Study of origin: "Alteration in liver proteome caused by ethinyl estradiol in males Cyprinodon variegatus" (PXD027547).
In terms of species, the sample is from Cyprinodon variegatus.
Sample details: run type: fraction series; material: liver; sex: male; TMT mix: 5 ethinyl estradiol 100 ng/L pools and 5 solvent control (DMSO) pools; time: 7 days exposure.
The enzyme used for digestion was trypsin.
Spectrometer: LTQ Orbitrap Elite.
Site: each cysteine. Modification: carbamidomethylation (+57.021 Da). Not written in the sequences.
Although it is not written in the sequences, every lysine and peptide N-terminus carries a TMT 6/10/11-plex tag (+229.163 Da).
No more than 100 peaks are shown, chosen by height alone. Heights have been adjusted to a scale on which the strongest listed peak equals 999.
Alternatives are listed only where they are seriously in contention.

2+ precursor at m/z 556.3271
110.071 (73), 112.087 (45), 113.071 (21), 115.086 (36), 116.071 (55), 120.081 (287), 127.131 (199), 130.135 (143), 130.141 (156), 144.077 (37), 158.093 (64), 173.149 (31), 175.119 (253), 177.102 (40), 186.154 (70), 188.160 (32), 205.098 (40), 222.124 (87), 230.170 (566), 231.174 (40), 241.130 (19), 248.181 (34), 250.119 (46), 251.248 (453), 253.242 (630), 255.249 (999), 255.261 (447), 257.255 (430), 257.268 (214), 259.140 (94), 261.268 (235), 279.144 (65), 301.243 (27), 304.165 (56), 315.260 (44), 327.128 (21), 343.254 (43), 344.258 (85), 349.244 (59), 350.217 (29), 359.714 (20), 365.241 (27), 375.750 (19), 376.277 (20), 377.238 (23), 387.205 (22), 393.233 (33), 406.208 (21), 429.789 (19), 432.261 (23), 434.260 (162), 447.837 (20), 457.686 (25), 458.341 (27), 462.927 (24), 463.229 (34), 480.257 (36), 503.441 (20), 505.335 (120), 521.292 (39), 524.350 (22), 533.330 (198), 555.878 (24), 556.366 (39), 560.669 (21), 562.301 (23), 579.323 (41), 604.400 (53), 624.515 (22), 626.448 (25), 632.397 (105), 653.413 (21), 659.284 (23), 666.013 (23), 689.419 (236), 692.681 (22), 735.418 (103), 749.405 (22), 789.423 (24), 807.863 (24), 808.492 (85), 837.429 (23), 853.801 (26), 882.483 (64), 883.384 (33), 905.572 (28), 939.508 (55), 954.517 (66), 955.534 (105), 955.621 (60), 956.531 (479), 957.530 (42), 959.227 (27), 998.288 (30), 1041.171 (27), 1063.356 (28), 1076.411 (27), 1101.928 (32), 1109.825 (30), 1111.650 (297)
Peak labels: 175.119 = y(1)+ +R, 480.257 = y(4)+ +GFT, 579.323 = y(5)+ +V, 735.418 = y(7)+ +GV, 377.238 = b(1)+ +F, 434.260 = b(2)+ +G, 533.330 = b(3)+ +V, 632.397 = b(4)+ +V, 689.419 = b(5)+ +G, 158.093 = y(1)-NH3+, 259.140 = y(2)-NH3+, 406.208 = y(3)-NH3+, 463.229 = y(4)-NH3+, 562.301 = y(5)-NH3+, 349.244 = a(1)+, 505.335 = a(3)+, 604.400 = a(4)+, 1111.650 = parent+, 304.165 = int(VGF), 112.087 = immonium R-NH3, 120.081 = immonium F, 230.170 = tag ion, 127.131 = tag reporter, 130.135 = tag reporter, 130.141 = tag reporter, 231.174 = tag ion isotope
Peptide call: FGVVGFTR
Estimated probability: 99%
Other candidates: none
Modifications: only the fixed ones | Elemental formula: C50[13C]4H83N12[15N]O12 | Calculated mass: 1110.6389 Da | Mass error: +0.7 ppm | Share of listed intensity explained: 35% | Bond coverage: 6 of 7 | Species: Cyprinodon variegatus | Residues the ladder does not order: F6-T7